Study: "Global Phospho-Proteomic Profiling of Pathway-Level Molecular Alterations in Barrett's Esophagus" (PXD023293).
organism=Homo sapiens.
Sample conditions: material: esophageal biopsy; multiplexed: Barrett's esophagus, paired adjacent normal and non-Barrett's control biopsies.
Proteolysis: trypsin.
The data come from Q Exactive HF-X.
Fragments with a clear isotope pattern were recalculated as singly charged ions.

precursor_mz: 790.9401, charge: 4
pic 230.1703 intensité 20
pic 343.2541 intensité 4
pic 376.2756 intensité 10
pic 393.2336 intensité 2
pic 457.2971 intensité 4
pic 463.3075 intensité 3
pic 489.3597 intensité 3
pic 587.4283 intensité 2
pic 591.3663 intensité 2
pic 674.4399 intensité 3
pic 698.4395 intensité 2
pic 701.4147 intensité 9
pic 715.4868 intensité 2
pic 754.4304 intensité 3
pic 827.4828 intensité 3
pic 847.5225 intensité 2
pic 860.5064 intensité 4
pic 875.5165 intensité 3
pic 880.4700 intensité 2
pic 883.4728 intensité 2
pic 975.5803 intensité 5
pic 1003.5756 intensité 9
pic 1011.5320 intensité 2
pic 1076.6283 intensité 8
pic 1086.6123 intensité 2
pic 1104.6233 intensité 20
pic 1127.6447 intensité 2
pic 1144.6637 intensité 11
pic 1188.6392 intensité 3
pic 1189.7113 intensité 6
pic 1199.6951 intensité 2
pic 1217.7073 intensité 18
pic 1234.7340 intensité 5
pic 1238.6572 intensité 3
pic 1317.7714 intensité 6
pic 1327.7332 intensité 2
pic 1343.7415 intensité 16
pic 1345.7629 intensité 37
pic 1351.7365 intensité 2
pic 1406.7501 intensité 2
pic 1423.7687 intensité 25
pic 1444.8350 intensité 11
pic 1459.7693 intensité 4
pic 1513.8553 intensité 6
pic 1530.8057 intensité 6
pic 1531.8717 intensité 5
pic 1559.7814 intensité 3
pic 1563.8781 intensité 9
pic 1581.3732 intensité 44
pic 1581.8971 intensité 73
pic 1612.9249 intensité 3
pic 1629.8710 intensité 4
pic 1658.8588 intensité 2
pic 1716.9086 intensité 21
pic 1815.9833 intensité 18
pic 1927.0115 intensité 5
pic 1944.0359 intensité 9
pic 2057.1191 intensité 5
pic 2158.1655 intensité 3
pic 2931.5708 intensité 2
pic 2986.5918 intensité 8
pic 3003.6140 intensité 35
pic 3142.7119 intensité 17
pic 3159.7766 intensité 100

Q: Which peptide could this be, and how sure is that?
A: {"[TMT6plex]-K[TMT6plex]QC[Carbamidomethyl]QTLQVSVADAEQRGENALK[TMT6plex]": "99%"}

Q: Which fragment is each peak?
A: intact tag (230.1703) | y1 (376.2756) | y2 (489.3597) | b1 (587.4283) | y4 (674.4399) | b2 (715.4868) | a3 (847.5225) | y6 (860.5064) | b3 (875.5165) | a4 (975.5803) | b4 (1003.5756) | a5 (1076.6283) | b5-H2O (1086.6123) | b5 (1104.6233) | y8-NH3 (1127.6447) | y8 (1144.6637) | a6 (1189.7113) | b6-H2O (1199.6951) | b6 (1217.7073) | a7 (1317.7714) | b7 (1345.7629) | b8 (1444.8350) | y11 (1459.7693) | b9-H2O (1513.8553) | y12 (1530.8057) | b9 (1531.8717) | b10-H2O (1612.9249) | y13 (1629.8710) | y14 (1716.9086) | y15 (1815.9833) | y16-NH3 (1927.0115) | y16 (1944.0359) | y17 (2057.1191) | y18 (2158.1655)

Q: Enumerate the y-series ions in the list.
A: y1, y2, y4, y6, y8, y11, y12, y13, y14, y15, y16, y17 and y18.

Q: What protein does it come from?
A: Keratin, type II cytoskeletal 4 (KRT4, P19013), residues 374 to 395.

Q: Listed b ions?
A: b1, b2, b3, b4, b5, b6, b7, b8 and b9.

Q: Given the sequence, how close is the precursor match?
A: +1.1 ppm, based on a calculated m/z of 790.9392.